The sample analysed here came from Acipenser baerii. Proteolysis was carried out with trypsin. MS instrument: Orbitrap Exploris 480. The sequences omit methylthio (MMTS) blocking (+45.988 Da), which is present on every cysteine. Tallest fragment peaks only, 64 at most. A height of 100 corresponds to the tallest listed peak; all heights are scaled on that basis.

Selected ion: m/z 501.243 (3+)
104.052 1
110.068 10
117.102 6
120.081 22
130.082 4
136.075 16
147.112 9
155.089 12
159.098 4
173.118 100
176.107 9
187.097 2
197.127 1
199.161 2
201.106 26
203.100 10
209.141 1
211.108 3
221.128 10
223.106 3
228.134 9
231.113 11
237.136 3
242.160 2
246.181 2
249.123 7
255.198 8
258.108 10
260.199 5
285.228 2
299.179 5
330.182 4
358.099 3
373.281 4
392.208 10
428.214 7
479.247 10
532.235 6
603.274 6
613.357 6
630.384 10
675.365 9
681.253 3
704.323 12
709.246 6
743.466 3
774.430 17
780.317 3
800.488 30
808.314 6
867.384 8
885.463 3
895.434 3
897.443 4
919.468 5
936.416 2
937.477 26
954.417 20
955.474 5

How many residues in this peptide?
It contains 13 residues.

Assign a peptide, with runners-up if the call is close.
TVFTVSYTACHVK - fairly high

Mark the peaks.
imm F 120.081; imm Y 136.075; y1+ 147.112; y2+ 246.181; y4-NH3++ 258.108; b3-H2O+ 330.182; int(ACH) 358.099; y4+ 532.235; y5+ 603.274; y6+ 704.323; y7+ 867.384; y8+ 954.417

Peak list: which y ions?
y1, y2, y4, y5, y6, y7 and y8.